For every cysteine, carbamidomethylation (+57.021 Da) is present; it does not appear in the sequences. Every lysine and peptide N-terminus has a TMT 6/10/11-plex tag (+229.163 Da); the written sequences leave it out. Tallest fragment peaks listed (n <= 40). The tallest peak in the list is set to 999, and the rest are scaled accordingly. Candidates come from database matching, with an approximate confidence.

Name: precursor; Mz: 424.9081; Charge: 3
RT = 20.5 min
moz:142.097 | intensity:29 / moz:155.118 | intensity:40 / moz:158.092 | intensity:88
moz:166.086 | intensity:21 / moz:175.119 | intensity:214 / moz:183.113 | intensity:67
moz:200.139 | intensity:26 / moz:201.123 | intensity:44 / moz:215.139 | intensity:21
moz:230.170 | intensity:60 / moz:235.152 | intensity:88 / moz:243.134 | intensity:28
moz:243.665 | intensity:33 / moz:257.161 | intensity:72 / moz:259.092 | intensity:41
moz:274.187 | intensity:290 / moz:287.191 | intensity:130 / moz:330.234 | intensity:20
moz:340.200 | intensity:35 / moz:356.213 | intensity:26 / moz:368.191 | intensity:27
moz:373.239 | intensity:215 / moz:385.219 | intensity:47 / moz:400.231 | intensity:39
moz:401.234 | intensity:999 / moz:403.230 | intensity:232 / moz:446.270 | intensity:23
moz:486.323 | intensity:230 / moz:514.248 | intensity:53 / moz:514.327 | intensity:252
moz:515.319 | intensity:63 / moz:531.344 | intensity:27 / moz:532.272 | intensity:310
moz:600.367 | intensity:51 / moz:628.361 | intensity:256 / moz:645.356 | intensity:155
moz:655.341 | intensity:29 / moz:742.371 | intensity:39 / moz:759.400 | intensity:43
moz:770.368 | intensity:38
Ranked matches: {"GNINIEEVR": "99%"}
Monoisotopic mass: 1271.7037 Da
Explained intensity: 78%
Backbone bonds with an ion: 8 of 8
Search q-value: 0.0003
Residues the ladder does not order: none
Peak annotations: 175.12 (y1) | 274.19 (y2) | 403.23 (y3) | 532.27 (y4) | 645.36 (y5) | 759.40 (y6) | 287.19 (b1) | 401.23 (b2) | 628.36 (b4) | 158.09 (y1-NH3) | 257.16 (y2-NH3) | 385.22 (y3-H2O) | 742.37 (y6-NH3) | 373.24 (a2) | 486.32 (a3) | 600.37 (a4) | 215.14 (internal-IE-CO) | 243.13 (internal-IE) | 259.09 (internal-EE) | 230.17 (tag ion)

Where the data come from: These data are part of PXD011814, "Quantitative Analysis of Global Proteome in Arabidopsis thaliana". Sample: Arabidopsis thaliana. Conditions of this sample: material: seedling. Peptides were generated by digestion with trypsin. Instrument: Q Exactive, HCD.